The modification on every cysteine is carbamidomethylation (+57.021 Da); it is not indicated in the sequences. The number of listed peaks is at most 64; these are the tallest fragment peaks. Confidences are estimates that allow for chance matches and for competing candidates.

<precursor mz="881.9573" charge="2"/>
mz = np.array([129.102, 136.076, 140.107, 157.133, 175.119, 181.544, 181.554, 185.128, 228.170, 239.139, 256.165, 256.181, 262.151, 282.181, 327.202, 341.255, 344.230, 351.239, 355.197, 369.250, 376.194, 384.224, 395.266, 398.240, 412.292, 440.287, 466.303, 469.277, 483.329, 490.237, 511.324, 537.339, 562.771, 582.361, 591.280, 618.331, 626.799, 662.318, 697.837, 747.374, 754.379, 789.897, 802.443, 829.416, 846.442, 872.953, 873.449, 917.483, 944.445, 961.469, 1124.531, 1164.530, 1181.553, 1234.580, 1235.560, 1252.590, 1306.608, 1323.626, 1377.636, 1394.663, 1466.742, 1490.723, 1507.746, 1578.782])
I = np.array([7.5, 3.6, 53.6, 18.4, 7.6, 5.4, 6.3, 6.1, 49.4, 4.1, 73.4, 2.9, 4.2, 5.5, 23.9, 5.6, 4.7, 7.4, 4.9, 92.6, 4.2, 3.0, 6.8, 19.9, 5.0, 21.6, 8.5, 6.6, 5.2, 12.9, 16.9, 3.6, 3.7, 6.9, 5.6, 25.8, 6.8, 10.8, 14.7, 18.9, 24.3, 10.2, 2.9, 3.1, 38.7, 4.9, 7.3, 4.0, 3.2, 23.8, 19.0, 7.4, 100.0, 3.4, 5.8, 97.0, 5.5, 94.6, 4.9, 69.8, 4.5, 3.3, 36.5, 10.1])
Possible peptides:
1. K[+56.0262]ALAAAGYDVEKNNSR - 70%
2. [+56.0262]-KALAAAGYDVEKNNSR - 20%
The site of the modification is ambiguous.
Precursor neutral mass: 1761.900 Da
What each peak is under the best match:
immonium Y	136.076
a1	157.133
y1	175.119
int. AL	185.128
a2	228.170
b2-17	239.139
b2	256.165
y2	262.151
int. ALAA	327.202
a3	341.255
b3-18	351.239
b3	369.250
y3	376.194
a4	412.292
b4	440.287
a5	483.329
y4	490.237
b5	511.324
y9^2	562.771
b6	582.361
y10^2	591.280
y5	618.331
y11^2	626.799
y12^2	662.318
y13^2	697.837
y6	747.374
y14^2	754.379
y15^2	789.897
b8	802.443
y7-17	829.416
y7	846.442
parent-18^2	872.953
parent-17^2	873.449
y8-17	944.445
y8	961.469
y9	1124.531
y10-17	1164.530
y10	1181.553
y11-18	1234.580
y11-17	1235.560
y11	1252.590
y12-17	1306.608
y12	1323.626
y13-17	1377.636
y13	1394.663
y14-17	1490.723
y14	1507.746
y15	1578.782

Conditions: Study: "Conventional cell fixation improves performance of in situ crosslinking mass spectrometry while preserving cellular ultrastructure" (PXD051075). Species listed for the study: Escherichia coli and Homo sapiens. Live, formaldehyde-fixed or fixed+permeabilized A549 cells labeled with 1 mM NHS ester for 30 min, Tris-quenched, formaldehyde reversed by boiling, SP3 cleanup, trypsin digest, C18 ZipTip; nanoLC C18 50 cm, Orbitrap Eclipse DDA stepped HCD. Sample conditions: strain: A549; material: cells; treatment: no fixation; dose: 1 mM labeling reagent; time: 30 min labeling; medium: Ham's F-12K with 10% FBS. For digestion, trypsin was used. Mass spectrometer: Orbitrap Eclipse. Fragmentation method: HCD.